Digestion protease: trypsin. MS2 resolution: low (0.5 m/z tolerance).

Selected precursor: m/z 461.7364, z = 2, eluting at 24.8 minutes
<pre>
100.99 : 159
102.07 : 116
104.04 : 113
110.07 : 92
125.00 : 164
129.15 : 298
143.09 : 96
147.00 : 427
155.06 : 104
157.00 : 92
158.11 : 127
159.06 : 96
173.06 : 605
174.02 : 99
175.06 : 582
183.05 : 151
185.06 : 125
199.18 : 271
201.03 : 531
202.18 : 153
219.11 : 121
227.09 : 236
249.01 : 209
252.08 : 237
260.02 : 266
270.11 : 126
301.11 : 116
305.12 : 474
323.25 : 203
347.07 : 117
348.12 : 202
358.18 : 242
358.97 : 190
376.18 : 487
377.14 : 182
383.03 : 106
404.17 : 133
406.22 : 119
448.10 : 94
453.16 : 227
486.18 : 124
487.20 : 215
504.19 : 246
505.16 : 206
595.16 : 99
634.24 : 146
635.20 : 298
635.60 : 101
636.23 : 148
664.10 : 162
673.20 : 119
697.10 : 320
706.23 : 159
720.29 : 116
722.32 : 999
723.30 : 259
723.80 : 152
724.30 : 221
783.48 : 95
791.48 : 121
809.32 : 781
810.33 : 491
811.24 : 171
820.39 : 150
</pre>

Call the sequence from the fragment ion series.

Precursor: m/z 461.7364; charge: 2+; neutral mass: 921.458 Da.

Beginning at water plus a proton (19.018), read the y ions from the C-terminus:
y1 147.00: +127.98 = K/Q
y3 305.12: +158.12 = possibly A + S, or G + T
y4 376.18: +71.06 = A
y5 504.19: +128.01 = K/Q
y6 635.20: +131.01 = M
y7 722.32: +87.12 = S
y8 809.32: +87.00 = S
Mass difference, last y ion to MH+: 113.15 = L/I

Result: LSSM(K/Q)A[158.12 Da](K/Q), incomplete where a mass is shown. Any L could be I.

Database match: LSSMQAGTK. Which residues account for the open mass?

158.12 = GT (calculated 158.069)
The peptide's calculated mass is 921.459 Da.

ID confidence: 99%
Fragment assignments: 104.04: M immonium, 147.00: y(1)+, 173.06: a(2)+, 183.05: b(2)-H2O+, 201.03: b(2)+, 260.02: a(3)+, 270.11: b(3)-H2O+, 305.12: y(3)+, 358.18: y(4)-H2O+, 376.18: y(4)+, 486.18: y(5)-H2O+, 487.20: y(5)-NH3+, 504.19: y(5)+, 635.20: y(6)+, 722.32: y(7)+, 723.30: y(7)+ isotope, 809.32: y(8)+, 810.33: y(8)+ isotope